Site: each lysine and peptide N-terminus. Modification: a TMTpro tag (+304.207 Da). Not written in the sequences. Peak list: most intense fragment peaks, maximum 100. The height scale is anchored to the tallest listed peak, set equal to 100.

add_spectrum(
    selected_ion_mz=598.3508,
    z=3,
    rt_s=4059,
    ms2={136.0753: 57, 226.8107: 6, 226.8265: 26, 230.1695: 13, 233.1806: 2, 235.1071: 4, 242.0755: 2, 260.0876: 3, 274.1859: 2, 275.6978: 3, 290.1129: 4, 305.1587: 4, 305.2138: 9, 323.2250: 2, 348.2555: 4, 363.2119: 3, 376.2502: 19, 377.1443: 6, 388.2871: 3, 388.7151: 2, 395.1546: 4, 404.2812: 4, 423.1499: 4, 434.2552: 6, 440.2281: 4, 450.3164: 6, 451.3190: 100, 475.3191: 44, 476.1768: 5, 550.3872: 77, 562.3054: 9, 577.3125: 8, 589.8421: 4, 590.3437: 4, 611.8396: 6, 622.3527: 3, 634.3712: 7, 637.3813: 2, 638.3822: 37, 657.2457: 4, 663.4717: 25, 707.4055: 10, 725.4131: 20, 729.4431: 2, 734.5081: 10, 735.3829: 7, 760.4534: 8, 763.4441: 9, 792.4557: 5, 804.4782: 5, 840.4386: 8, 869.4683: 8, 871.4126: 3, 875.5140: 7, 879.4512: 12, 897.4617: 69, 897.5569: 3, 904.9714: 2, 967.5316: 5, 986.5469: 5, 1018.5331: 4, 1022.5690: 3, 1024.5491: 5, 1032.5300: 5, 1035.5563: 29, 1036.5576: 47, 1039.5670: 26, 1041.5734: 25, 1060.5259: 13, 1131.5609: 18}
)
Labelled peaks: y1 +K 451.3190; y2 +V 550.3872; y2++ 275.6978; y3 +L 663.4717; y4 +A 734.5081; b1 +A 376.2502; b2 +V 475.3191; b3 +Y 638.3822; b4 +S 725.4131; b4-H2O 707.4055; b6-NH3 879.4512; a1 348.2555; internal-YA 235.1071; Y immonium 136.0753; whole tag 305.2138
Putative peptide: AVYSNGYALVK
Chance of being right: 99%
PTMs: only the fixed ones
Calculated monoisotopic mass: 1792.0380 Da
Error: -4.1 ppm
Matched intensity: 47%
Backbone bonds with an ion: 8 of 10
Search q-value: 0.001
From protein: Bdellovibrio beta-sandwich domain-containing protein (Bd1045, Q6MP23)
Residues: 503-513
Species: Bdellovibrio bacteriovorus
Neutral mass: 1792.031 Da
Residues whose order the peaks leave open: N5-Y7
Another precursor seems to contribute: EISIGAFR (2+, m/z 598.85): b3 634.3712; y7 763.4441; b5 804.4782; b6 875.5140

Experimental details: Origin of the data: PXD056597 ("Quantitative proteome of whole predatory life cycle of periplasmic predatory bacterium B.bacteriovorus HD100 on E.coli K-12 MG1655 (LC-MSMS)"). Source species: Bdellovibrio bacteriovorus HD100. Recorded for this sample: strain: HD100 and K-12 MG1655; material: cell pellet; genotype: wild type; medium: Ca/HEPES buffer. Proteins were subjected to digestion with trypsin. Instrument = Orbitrap Fusion Lumos.